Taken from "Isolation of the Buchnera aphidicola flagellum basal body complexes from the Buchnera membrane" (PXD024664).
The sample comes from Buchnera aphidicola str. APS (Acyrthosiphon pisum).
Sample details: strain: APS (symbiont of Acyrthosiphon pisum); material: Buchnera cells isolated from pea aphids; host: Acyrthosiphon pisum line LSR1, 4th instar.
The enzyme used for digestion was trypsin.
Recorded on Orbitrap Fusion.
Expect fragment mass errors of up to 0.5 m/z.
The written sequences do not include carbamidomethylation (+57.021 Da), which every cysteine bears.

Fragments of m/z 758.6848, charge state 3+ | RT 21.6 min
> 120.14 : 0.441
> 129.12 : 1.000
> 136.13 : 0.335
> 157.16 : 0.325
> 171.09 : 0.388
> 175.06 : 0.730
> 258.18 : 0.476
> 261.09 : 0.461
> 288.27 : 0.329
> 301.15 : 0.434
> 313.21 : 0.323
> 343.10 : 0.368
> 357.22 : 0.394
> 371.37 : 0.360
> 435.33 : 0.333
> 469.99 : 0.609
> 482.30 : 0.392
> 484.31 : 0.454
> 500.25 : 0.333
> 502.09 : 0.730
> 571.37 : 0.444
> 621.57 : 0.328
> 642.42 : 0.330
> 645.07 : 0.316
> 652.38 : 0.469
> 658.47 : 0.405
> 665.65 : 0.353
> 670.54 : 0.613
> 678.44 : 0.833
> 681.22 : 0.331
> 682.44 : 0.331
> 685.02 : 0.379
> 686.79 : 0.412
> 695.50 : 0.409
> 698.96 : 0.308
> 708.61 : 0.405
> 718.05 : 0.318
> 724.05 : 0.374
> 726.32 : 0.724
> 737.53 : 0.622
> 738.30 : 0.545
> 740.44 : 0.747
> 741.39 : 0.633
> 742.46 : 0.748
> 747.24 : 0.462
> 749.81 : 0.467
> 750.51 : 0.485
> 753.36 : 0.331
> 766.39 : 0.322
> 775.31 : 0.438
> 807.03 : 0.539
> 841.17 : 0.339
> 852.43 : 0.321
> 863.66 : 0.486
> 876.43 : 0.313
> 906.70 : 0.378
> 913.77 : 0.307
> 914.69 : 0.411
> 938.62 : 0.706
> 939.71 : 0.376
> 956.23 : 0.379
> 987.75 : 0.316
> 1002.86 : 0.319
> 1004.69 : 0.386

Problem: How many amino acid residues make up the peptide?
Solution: Residues: 20.

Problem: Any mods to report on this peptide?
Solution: Yes, it is modified: oxidation on M4 and oxidation on M19.

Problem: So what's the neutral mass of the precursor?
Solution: 2273.033 Da; that is (m/z − 1.00728) times 3.

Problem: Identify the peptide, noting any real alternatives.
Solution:
  DGQM[Oxidation]TINHTSGNPYGHIIM[Oxidation]R (prob. 99%)

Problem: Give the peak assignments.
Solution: y6 742.46, y1 175.06, y14++ 807.03, y15++ 863.66, y13++ 749.81, b3 301.15, immonium Y 136.13, y3 435.33, y12++ 681.22, y17++ 987.75

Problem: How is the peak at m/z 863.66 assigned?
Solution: m/z 863.66 represents y15++, namely the last 15 residues (INHTSGNPYGHIIMR), charge 2+.

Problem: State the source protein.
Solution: Phospho-2-dehydro-3-deoxyheptonate aldolase, Trp-sensitive (aroH, P57224), residues 214 to 233.